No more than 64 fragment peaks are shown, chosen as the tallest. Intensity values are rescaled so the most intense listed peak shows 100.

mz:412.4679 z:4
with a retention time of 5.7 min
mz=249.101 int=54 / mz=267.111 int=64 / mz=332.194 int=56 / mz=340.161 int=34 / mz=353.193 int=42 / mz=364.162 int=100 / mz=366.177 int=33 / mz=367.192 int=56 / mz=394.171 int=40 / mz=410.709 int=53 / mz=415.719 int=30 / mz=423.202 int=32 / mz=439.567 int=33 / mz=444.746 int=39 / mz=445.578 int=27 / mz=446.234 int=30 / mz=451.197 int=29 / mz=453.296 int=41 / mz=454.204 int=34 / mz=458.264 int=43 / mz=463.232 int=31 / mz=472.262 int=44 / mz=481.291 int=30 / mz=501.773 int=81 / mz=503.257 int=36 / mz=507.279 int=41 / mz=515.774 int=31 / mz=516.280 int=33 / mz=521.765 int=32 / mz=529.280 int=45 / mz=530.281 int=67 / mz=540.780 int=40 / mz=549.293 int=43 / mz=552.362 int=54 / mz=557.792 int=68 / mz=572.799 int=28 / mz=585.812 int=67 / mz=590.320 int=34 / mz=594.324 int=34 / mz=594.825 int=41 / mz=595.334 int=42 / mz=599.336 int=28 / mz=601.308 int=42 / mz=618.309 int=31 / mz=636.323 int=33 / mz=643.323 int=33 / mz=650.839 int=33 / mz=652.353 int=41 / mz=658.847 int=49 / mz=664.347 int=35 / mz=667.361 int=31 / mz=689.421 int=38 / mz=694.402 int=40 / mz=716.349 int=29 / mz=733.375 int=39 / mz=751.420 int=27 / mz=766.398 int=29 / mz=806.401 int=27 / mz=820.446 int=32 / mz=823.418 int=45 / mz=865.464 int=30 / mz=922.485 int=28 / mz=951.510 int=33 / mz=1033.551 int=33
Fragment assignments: 332.194 -> y3 | 446.234 -> y4 | 503.257 -> y5 | 549.293 -> y10 2+ | 667.361 -> y12 2+ | 451.197 -> b4 | 410.709 -> b7 2+ | 515.774 -> b9 2+ | 572.799 -> b10 2+ | 601.308 -> b11 2+ | 540.780 -> y10-NH3 2+ | 590.320 -> y11-NH3 2+ | 658.847 -> y12-NH3 2+ | 423.202 -> a4 | 516.280 -> b9 2+ isotope
Top candidate: SPEHVNRPINGNGKQ 0.99
Explained intensity: 22%; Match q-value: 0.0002

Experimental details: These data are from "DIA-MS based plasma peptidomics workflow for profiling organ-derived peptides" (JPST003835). The sample was obtained from Mus musculus. Conditions of this sample: material: liver; extract: endogenous peptide extract. No protease digestion was performed before the peptides were measured. The instrument used was timsTOF HT.